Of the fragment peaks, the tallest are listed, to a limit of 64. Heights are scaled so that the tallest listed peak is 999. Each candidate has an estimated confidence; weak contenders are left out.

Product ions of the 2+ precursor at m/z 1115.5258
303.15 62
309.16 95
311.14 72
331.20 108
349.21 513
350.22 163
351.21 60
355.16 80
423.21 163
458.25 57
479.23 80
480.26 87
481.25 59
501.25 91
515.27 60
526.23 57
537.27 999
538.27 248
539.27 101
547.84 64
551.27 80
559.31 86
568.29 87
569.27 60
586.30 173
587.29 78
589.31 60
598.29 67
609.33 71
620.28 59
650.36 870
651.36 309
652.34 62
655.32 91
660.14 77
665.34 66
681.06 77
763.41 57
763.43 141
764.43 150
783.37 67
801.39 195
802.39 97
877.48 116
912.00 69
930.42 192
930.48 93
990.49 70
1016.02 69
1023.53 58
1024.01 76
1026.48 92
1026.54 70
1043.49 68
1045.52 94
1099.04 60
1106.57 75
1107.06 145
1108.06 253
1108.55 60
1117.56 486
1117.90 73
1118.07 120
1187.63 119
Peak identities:
331.20  y3-H2O
349.21  y3
350.22  y3 isotope
458.25  b5
480.26  y4
537.27  y5
538.27  y5 isotope
568.29  b6-H2O
586.30  b6
587.29  b6 isotope
650.36  y6
651.36  y6 isotope
655.32  b7-H2O
763.43  y7
783.37  b8-H2O
801.39  b8
802.39  b8 isotope
877.48  y8
930.42  b9
1026.48  b10-NH3
1043.49  b10
1106.57  parent-H2O^2
1187.63  y10
Best candidate: ANQGSQSQELYFNIIGMDSK
Match confidence: 0.99
Chemical formula: C95H148N26O34S; Matched intensity: 56%; Bond coverage: 11 of 19; Source protein: Axial budding pattern protein 2 (AXL2, P38928); Organism: Saccharomyces cerevisiae; Measured neutral mass: 2229.037 Da; Stretches of unproven order: A1-S5, S7-Q8, Y11-F12, D18-K20

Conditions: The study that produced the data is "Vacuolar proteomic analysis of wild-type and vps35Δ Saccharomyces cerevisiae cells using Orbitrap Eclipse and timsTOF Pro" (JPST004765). The specimen is from Saccharomyces cerevisiae. Sample conditions: strain: BY4741; material: isolated vacuoles; genotype: vps35 deletion; time: stationary phase. Enzymatic digestion was performed using trypsin. Fragments were measured at unit resolution, so match them within 0.5 m/z.